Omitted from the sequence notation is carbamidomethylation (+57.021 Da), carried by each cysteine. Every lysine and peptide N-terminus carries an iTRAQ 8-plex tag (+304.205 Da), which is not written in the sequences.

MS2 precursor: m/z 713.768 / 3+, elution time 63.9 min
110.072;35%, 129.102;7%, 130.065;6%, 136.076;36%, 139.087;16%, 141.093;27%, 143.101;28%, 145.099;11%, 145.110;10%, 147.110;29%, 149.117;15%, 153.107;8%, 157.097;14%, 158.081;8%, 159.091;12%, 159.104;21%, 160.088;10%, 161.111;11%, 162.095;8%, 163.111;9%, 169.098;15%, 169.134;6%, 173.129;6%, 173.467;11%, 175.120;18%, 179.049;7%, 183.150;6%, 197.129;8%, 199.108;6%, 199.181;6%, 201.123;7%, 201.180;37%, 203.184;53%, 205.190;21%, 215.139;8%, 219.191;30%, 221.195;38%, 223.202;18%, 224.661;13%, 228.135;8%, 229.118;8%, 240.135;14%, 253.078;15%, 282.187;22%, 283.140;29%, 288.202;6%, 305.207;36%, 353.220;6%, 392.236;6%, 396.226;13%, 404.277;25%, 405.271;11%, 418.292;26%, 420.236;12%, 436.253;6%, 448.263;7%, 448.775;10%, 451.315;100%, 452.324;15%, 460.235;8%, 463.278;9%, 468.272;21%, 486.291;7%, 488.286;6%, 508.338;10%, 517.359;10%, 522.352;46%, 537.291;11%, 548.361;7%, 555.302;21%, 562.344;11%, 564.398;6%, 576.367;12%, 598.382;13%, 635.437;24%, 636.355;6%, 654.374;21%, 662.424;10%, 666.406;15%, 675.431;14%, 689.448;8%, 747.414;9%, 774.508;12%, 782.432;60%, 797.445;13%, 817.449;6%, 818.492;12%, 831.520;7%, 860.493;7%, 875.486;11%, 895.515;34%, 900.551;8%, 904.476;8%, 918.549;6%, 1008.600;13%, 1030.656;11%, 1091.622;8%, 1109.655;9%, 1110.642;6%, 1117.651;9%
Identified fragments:
y(1): 451.315
y(2): 522.352
y(3): 635.437
y(7): 1030.656
b(1): 468.272
b(2): 555.302
b(3): 654.374
b(4): 782.432
b(5): 895.515
b(6): 1008.600
b(7): 1109.655
b(2)-H2O: 537.291
b(3)-H2O: 636.355
b(7)-H2O: 1091.622
int. PAN: 283.140
immonium Y: 136.076
Leading candidate: YSVQLLTPANLLAK [0.99]
Modified residues: only the fixed ones
Chemical formula: C85[13C]14H167N23[15N]2O26
Theoretical neutral mass: 2138.2924 Da
Matched intensity: 29%
Backbone bonds with an ion: 10 of 13
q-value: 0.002
Observed mass: 2138.282 Da

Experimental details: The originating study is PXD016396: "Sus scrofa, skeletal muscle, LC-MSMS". In terms of species, the sample is from Sus scrofa domesticus. Recorded for this sample: run type: fraction series; strain: Duroc x Landrace x Large White crossbred; material: longissimus dorsi skeletal muscle; multiplexed diets: control (1.31% lysine), lysine deficiency (0.83% lysine), lysine rescue, pooled reference; fraction: 14. Protein digestion was performed with trypsin. Instrument: Orbitrap Fusion, HCD.